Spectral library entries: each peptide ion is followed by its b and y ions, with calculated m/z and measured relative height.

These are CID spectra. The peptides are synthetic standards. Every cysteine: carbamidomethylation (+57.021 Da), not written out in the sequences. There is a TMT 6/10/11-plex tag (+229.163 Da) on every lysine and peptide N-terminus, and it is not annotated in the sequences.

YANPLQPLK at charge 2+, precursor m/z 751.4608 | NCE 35
376.276	250	y1
393.234	180	b1
462.808	20	y6^2+
464.271	190	b2
489.360	40	y2
578.314	579	b3
586.413	999	y3
675.366	80	b4
714.471	100	y4
788.450	200	b5
827.555	40	y5
916.509	649	b6
924.608	529	y6
1013.562	10	b7
1038.651	130	y7
1109.688	130	y8
1126.646	80	b8

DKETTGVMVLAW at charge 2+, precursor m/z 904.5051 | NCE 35
345.197	20	b1
545.811	30	b6^2+
595.345	140	b7^2+
660.865	400	b8^2+
710.400	999	b9^2+
766.942	969	b10^2+
802.460	849	b11^2+
831.498	20	b3
1033.593	10	b5
1189.683	50	b7
1320.723	30	b8
1419.792	30	b9
1463.813	20	y11

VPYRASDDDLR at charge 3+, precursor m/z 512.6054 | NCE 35
175.119	10	y1
288.203	300	y2
329.239	20	b1
373.232	10	b4^2+
403.230	10	y3
474.231	10	y8^2+
567.293	50	b8^2+
624.807	999	b9^2+
681.349	10	b10^2+

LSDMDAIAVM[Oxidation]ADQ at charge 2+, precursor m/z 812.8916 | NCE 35
262.103	30	y2
333.140	30	y3
430.286	10	b2
480.176	350	y4
545.313	20	b3
579.244	170	y5
650.281	569	y6
676.354	30	b4
763.365	110	y7
791.381	140	b5
834.403	20	y8
862.418	110	b6
949.430	30	y9
975.502	999	b7
1046.539	360	b8
1145.607	769	b9
1195.497	10	y11
1292.643	150	b10
1363.680	60	b11
1478.707	60	b12

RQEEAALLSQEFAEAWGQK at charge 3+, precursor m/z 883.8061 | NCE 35
711.864	57	y10^2+
747.435	38	y4
816.433	434	b12^2+
818.472	659	y5
843.452	113	b5
851.952	490	b13^2+
903.983	38	y14^2+
914.489	94	b6
916.473	905	b14^2+
939.502	75	y15^2+
947.515	377	y6
951.992	999	b15^2+
1018.552	358	y7
1027.573	151	b7
1045.031	471	b16^2+
1073.542	471	b17^2+
1137.571	415	b18^2+
1140.657	170	b8
1165.620	226	y8
1227.689	57	b9
1294.663	94	y9
1355.748	38	b10
1422.721	38	y10
1484.791	57	b11
1509.754	75	y11
1622.838	19	y12
1631.859	19	b12
1702.896	19	b13
1902.976	19	b15

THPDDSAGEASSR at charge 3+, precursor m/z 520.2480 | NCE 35
234.642	10	b2^2+
262.151	10	y2
331.218	30	b1
340.682	240	b4^2+
349.183	60	y3
398.195	210	b5^2+
420.220	170	y4
440.194	60	y9^2+
441.711	220	b6^2+
468.277	999	b2
477.230	190	b7^2+
497.707	20	y10^2+
505.741	130	b8^2+
546.234	709	y11^2+
549.263	70	y5
570.262	160	b9^2+
606.284	529	y6
677.321	140	y7
764.353	140	y8
795.383	10	b5
879.380	130	y9
994.407	30	y10

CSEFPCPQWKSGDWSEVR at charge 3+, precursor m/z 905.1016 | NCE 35
274.187	60	y2
390.201	50	b1
477.233	30	b2
490.262	20	y4
606.275	190	b3
646.843	30	y9^2+
676.341	579	y5
739.883	60	y10^2+
753.344	280	b4
791.368	20	y6
803.912	40	y11^2+
848.390	50	y7
850.397	40	b5
852.439	200	y12^2+
889.942	120	b10^2+
932.454	30	y13^2+
933.458	50	b11^2+
935.422	100	y8
961.968	40	b12^2+
980.980	250	y14^2+
1010.427	180	b6
1019.482	999	b13^2+
1054.515	190	y15^2+
1112.521	40	b14^2+
1119.036	10	y16^2+
1156.037	50	b15^2+
1162.552	130	y17^2+
1220.559	350	b16^2+
1235.539	50	b8
1270.093	110	b17^2+
1292.680	40	y9
1421.618	20	b9
1478.759	20	y10
1703.870	20	y12